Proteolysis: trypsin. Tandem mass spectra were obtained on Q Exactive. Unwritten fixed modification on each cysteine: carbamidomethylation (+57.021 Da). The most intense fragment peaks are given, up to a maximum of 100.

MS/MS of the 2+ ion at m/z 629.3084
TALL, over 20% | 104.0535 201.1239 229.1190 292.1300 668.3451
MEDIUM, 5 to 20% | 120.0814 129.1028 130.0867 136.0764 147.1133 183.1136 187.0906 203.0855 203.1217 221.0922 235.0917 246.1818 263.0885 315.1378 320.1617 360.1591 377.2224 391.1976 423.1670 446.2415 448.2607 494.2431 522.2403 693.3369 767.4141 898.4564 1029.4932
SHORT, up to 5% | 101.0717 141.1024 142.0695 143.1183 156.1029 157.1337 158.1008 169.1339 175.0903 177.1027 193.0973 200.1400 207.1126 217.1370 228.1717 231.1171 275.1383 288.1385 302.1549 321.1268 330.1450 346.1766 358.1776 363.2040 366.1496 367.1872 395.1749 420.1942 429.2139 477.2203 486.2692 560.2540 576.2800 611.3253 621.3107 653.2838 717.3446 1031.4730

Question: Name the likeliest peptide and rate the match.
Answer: DLMMVGYAMVK
Posterior probability: 0.99

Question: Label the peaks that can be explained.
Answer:
- imm. M, 104.0535
- y_1-18, 129.1028
- y_1-17, 130.0867
- imm. Y, 136.0764
- y_1, 147.1133
- int(AM-28), 175.0903
- int(GY-28), 193.0973
- a_2, 201.1239
- int(AM), 203.0855
- int(MV-28), 203.1217
- int(GY), 221.0922
- y_2-18, 228.1717
- b_2, 229.1190
- int(MV), 231.1171
- int(MM-28), 235.0917
- y_2, 246.1818
- int(MM), 263.0885
- int(MVG), 288.1385
- int(GYA), 292.1300
- int(AMV), 302.1549
- int(VGY), 320.1617
- b_3, 360.1591
- int(YAM), 366.1496
- y_3, 377.2224
- int(VGYA), 391.1976
- y_4, 448.2607
- y_5, 611.3253
- y_6, 668.3451
- y_7, 767.4141
- y_8, 898.4564
- y_9, 1029.4932

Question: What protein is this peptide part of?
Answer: ATP-dependent protease ATPase subunit HslU (hslU, A0A0B7GV17, Treponema phagedenis), residues 120 to 130.

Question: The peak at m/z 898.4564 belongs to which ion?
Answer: The ion at m/z 898.4564 is y_8, corresponding to the last 8 residues (MVGYAMVK), charge 1+.

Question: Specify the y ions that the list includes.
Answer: y1, y2, y3, y4, y5, y6, y7, y8 and y9.

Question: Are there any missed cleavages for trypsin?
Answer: Count: 0.